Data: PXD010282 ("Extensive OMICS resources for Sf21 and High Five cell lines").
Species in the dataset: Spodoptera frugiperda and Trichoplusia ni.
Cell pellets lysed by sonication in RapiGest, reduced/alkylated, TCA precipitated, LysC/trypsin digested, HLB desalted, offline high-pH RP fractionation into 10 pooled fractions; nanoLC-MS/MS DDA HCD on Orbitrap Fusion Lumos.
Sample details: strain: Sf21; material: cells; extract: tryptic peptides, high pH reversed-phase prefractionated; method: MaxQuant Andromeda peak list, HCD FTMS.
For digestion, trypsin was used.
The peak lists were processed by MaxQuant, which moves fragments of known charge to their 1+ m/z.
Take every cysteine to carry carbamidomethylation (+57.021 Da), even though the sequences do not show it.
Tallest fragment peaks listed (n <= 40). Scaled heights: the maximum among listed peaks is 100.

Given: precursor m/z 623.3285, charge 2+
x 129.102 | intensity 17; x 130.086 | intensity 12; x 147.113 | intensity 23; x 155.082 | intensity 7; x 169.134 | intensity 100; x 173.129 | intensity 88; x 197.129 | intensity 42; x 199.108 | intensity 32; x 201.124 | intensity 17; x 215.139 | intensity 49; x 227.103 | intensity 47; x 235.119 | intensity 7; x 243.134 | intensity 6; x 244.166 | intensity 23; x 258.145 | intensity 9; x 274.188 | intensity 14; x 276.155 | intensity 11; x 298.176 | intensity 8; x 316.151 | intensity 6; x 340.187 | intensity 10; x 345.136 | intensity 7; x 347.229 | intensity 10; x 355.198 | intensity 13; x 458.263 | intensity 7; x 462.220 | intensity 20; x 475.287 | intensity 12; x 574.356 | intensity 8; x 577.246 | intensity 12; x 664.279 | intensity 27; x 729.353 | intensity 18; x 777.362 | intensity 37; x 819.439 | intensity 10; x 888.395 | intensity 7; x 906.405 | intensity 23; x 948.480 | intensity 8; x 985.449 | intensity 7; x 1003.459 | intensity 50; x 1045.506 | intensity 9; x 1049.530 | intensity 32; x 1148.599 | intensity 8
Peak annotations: 147.113 y1 +K, 347.229 y3 +SI, 475.287 y4 +Q, 574.356 y5 +V, 819.439 y7 +NM, 948.480 y8 +E, 1049.530 y9 +T, 1148.599 y10 +V, 197.129 b2 +PV, 298.176 b3 +T, 129.102 y1-H2O, 130.086 y1-NH3, 458.263 y4-NH3, 169.134 a2
First choice: PVTENMVQSIK
Reliability: near certain
Molecular formula: C53H92N14O18S
Calculated monoisotopic mass: 1244.6435 Da
Intensity explained: 35%
Bonds covered: 8 of 10
Measured neutral mass: 1244.642 Da